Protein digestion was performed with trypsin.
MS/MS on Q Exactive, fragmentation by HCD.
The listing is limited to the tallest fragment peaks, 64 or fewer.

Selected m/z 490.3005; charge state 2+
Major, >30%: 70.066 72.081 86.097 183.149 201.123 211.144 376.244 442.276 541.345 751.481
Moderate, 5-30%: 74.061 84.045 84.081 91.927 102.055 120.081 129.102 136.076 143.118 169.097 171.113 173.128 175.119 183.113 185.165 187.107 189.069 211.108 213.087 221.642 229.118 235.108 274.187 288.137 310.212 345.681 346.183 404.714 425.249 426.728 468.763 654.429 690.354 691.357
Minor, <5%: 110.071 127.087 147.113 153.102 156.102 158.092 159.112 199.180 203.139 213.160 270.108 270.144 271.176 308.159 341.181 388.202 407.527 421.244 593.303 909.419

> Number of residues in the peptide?
The peptide is 9 residues long.

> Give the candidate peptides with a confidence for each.
EVPIVPAVR
Confidence: firm, 99%

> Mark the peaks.
y1 (175.119), y2 (274.187), y4 (442.276), y4²⁺ (221.642), y5 (541.345), y5²⁺ (271.176), y6 (654.429), y7 (751.481), y7²⁺ (376.244), b2 (229.118), y1-NH3 (158.092), y4-NH3 (425.249), b2-H2O (211.108), b3-H2O (308.159), b4-H2O (421.244), a1 (102.055), a2 (201.123), internal AV-CO (143.118), internal PA (169.097), internal AV (171.113), internal PI-CO (183.149), internal IV-CO (185.165), internal PI (211.144), internal IV (213.160), internal VPI (310.212), Imm-P (70.066), Imm-V (72.081), Imm-E-H2O (84.045), Imm-L/I (86.097)

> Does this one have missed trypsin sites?
None were missed.